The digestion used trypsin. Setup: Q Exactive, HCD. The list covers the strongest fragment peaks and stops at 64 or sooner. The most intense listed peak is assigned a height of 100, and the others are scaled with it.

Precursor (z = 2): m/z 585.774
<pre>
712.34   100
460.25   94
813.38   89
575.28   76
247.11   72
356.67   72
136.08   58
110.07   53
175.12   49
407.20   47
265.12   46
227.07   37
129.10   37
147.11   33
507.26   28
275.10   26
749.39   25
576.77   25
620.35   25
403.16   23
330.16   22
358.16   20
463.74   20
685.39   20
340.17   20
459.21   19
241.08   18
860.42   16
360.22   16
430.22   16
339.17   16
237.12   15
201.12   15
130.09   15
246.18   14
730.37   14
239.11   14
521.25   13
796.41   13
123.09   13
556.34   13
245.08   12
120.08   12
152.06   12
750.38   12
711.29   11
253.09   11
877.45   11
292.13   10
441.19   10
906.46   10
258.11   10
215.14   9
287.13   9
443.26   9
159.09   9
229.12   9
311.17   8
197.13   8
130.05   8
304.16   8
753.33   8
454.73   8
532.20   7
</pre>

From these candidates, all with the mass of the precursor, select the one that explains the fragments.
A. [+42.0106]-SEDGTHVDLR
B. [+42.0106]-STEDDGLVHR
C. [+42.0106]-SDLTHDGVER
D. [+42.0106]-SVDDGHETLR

Best fit: C
In terms of matched b and y ions, the counts are 3 for A, 3 for B, 14 for C and 4 for D.

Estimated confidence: firm, 99%
Marked peaks: 712.34 = y6, 460.25 = y4, 813.38 = y7, 575.28 = y5, 356.67 = y6++, 110.07 = Imm-H, 175.12 = y1, 407.20 = y7++, 227.07 = b2-H2O, 576.77 = precursor-H2O++, 330.16 = a3, 463.74 = y8++, 459.21 = b4, 201.12 = internal-DL-CO, 239.11 = internal-TH, 521.25 = y9++, 245.08 = b2, 711.29 = b6, 253.09 = internal-HD, 441.19 = b4-H2O, 215.14 = internal-LT, 287.13 = y2-NH3, 229.12 = internal-DL, 197.13 = internal-LT-H2O, 130.05 = b1, 304.16 = y2, 454.73 = y8-H2O++